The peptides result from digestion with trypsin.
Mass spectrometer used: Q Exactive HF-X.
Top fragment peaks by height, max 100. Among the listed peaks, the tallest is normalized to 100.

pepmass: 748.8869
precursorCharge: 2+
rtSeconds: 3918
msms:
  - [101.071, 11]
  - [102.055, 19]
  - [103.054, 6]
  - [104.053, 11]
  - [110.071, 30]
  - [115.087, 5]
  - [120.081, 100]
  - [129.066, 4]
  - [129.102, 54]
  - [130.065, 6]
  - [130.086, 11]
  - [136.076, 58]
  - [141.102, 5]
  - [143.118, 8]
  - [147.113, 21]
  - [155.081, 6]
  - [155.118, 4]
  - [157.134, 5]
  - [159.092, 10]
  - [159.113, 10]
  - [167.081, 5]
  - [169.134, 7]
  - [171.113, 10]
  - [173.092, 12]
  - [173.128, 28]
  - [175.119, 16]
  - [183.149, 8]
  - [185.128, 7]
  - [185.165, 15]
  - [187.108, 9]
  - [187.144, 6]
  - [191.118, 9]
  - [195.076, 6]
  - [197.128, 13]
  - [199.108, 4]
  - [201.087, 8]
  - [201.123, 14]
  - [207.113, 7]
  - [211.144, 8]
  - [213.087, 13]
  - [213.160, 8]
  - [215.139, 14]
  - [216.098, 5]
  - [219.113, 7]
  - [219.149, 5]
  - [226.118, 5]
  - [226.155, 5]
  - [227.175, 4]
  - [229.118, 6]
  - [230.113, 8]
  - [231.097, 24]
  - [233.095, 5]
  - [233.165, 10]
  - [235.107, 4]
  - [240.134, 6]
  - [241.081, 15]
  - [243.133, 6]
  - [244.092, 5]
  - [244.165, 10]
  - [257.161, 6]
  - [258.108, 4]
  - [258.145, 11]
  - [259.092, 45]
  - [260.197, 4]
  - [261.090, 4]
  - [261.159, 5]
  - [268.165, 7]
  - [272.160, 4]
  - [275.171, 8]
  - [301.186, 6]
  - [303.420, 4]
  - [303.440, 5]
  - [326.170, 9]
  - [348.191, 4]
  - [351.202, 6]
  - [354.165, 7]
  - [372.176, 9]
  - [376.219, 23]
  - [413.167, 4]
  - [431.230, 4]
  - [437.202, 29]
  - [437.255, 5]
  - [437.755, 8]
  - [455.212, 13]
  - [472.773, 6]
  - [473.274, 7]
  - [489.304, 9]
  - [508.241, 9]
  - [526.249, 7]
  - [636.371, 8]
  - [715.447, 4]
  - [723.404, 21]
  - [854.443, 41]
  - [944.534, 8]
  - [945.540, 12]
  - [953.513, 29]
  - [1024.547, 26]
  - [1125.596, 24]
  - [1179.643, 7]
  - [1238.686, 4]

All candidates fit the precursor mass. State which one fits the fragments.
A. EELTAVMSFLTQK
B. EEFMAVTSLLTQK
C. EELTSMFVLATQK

Best fit: A
b and y ions matched to peaks: 13 for A, 6 for B and 8 for C.

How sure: 99%
Assigned peaks: Q immonium = 101.07; a_1 = 102.06; M immonium = 104.05; F immonium = 120.08; y_1-18 = 129.10; y_1-17 = 130.09; int. AV-28 = 143.12; y_1 = 147.11; int. TA-18 = 155.08; int. AV = 171.11; int. TA = 173.09; int. LT-28 = 187.14; int. LT-18 = 197.13; int. SF-28 = 207.11; int. LT = 215.14; int. TQ = 230.11; a_2 = 231.10; int. FL-28 = 233.17; int. SF = 235.11; b_2-18 = 241.08; int. EL = 243.13; y_2-18 = 257.16; y_2-17 = 258.15; b_2 = 259.09; int. FL = 261.16; int. TAV = 272.16; y_2 = 275.17; int. SFL = 348.19; b_3-18 = 354.17; b_3 = 372.18; y_3 = 376.22; b_4-18 = 455.21; y_4 = 489.30; b_5-18 = 526.25; y_5 = 636.37; y_6 = 723.40; y_7 = 854.44; y_8 = 953.51; y_9 = 1024.55; y_10 = 1125.60; y_11 = 1238.69